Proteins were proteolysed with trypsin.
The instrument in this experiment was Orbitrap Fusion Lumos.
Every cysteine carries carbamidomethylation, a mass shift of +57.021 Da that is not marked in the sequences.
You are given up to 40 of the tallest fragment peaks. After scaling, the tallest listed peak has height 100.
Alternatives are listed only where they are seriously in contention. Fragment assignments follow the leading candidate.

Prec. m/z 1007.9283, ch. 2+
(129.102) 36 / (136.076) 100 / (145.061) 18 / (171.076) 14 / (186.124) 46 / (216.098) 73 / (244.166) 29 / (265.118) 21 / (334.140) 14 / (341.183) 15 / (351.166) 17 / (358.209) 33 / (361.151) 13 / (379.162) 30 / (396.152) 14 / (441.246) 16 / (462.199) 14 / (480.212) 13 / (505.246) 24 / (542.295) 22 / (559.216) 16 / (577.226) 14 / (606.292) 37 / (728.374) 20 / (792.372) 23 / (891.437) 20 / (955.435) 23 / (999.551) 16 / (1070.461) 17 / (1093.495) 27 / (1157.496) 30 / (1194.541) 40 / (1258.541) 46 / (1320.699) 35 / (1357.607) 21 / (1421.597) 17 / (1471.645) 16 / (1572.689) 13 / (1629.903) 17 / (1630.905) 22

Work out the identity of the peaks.
ion	m/z
y(2)	244.166
y(3)	358.209
y(4)	505.246
y(5)	606.292
y(6)	792.372
y(7)	955.435
y(8)	1070.461
y(9)	1157.496
y(10)	1258.541
y(11)	1421.597
b(2)	145.061
b(3)	216.098
b(4)	379.162
b(5)	480.212
y(1)-18	129.102
y(3)-17	341.183
y(4)-64	441.246
y(5)-64	542.295
y(6)-64	728.374
y(7)-64	891.437
y(9)-64	1093.495
y(10)-64	1194.541
y(11)-64	1357.607
y(12)-64	1471.645
y(13)-64	1572.689
b(4)-18	361.151
b(5)-18	462.199
b(6)-17	577.226
a(4)	351.166
int(YT)	265.118
imm(Y)	136.076

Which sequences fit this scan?
SGAYTNYTSDYWTM(+15.99)NPK (very high)

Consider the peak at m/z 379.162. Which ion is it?
You are looking at b(4) at m/z 379.162, which corresponds to the first 4 residues (SGAY), charge 1+.

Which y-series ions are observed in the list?
y2, y3, y4, y5, y6, y7, y8, y9, y10 and y11.

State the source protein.
Uncharacterized protein (CUB97_11715, A0A2M8M462), residues 157 to 173 (not unique: other genes encoding it, 1).